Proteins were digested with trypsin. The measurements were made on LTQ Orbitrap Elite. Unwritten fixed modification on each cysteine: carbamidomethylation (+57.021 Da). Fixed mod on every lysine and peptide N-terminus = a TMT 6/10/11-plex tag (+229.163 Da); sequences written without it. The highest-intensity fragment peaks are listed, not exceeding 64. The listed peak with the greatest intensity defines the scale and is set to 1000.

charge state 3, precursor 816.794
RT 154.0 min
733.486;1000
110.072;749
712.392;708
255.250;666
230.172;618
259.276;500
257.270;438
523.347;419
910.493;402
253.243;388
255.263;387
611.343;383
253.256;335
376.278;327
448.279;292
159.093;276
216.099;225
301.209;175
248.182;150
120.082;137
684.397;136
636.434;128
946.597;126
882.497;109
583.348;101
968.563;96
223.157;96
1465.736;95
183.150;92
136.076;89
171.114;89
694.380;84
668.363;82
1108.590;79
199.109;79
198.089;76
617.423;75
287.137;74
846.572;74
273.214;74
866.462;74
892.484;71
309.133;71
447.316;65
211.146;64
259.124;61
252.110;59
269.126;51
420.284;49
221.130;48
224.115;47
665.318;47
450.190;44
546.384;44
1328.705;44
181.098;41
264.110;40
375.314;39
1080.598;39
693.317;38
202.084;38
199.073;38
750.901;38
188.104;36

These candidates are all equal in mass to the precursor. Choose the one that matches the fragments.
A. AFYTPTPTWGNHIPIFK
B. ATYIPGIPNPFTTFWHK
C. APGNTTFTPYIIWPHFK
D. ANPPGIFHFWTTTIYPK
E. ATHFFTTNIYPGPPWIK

A, sequence AFYTPTPTWGNHIPIFK.

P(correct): 99%
Interpreted peaks:
376.278: y1 +K
523.347: y2 +F
636.434: y3 +I
733.486: y4 +P
846.572: y5 +I
301.209: b1 +A
448.279: b2 +F
611.343: b3 +Y
712.392: b4 +T
910.493: b6 +PT
1108.590: b8 +PT
1465.736: b11 +WGN
694.380: b4-18
892.484: b6-18
273.214: a1
420.284: a2
583.348: a3
684.397: a4
882.497: a6
1080.598: a8
171.114: int(TP-28)
181.098: int(TP-18)
183.150: int(IP-28)
199.109: int(TP)
211.146: int(IP)
224.115: int(NH-28)
252.110: int(NH)
309.133: int(GNH)
693.317: int(PTWGNH)
110.072: H immonium
120.082: F immonium
136.076: Y immonium
159.093: W immonium
230.172: tag ion